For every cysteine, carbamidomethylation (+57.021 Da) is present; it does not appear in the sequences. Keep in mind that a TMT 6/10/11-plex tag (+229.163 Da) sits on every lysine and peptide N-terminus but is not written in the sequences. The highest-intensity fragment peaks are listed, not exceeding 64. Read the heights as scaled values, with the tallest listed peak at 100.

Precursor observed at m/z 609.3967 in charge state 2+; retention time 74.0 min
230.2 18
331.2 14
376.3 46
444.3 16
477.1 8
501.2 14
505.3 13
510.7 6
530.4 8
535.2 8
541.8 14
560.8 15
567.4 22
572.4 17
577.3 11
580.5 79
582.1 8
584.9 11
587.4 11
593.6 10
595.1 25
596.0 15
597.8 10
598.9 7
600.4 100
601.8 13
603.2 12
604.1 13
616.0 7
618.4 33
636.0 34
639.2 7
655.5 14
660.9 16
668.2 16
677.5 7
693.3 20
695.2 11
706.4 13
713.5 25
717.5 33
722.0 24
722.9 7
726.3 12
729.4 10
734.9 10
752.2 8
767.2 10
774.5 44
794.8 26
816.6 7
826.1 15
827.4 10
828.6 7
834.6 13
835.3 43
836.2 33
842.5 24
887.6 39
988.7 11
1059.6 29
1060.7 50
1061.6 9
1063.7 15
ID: TLGVLEK - high, 99%
Molecular formula: C50[13C]8H102N10[15N]2O15
Precursor error: -0.7 ppm
Bonds covered: 6 of 6
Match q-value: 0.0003
Protein: G2/M phase-specific E3 ubiquitin-protein ligase (G2E3, Q7L622)
Protein positions: 565-571
Residues the ladder does not order: none
Peak assignments: b1 at 331.2, y1 at 376.3, b2 at 444.3, b3 at 501.2, y2 at 505.3, a4 at 572.4, y3 at 618.4, b5 at 713.5, y4 at 717.5, y5 at 774.5, b6 at 842.5, y6 at 887.6

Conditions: Origin (species): Homo sapiens. The sample: fraction: 17. Enzyme used for proteolysis: trypsin. Fragmentation was carried out by CID, with Orbitrap Fusion Lumos as the instrument. Expect fragment mass errors of up to 0.5 m/z.